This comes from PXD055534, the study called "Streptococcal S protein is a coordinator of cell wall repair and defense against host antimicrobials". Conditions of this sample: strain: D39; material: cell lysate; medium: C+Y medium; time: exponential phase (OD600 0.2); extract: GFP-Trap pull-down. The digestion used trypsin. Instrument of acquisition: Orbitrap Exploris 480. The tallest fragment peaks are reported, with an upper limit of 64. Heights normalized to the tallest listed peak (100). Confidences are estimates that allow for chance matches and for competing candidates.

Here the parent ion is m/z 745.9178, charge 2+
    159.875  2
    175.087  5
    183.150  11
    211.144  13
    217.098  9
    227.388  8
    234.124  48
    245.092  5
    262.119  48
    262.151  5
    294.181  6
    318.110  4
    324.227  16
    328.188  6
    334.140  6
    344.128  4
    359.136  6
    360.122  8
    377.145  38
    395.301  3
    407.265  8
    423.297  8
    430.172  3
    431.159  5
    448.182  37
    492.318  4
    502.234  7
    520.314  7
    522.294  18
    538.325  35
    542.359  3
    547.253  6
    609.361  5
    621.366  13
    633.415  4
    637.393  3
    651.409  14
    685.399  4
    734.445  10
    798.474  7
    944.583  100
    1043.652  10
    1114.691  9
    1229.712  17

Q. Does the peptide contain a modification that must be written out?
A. The answer is no.

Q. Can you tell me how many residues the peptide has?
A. 13 residues long.

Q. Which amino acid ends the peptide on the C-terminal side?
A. Lysine (K).

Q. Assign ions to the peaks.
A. y(2) +FK = 294.18, y(3) +I = 407.27, y(4) +D = 522.29, y(5) +V = 621.37, y(6) +L = 734.45, y(8) +PL = 944.58, y(9) +V = 1043.65, y(10) +A = 1114.69, y(11) +D = 1229.71, b(2) +NF = 262.12, b(3) +D = 377.15, b(4) +A = 448.18, b(5) +V = 547.25, b(2)-17 = 245.09, b(3)-18 = 359.14, b(3)-17 = 360.12, b(4)-18 = 430.17, b(4)-17 = 431.16, a(2) = 234.12, internal PL-28 = 183.15, internal PL = 211.14, internal PLL = 324.23, internal LVD = 328.19, internal FDA = 334.14, internal VPLL = 423.30, internal PLLVD = 538.33, internal PLLVDI = 651.41

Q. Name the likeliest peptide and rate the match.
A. {"NFDAVPLLVDIFK": "very strong"}

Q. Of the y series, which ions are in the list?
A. y2, y3, y4, y5, y6, y8, y9, y10 and y11.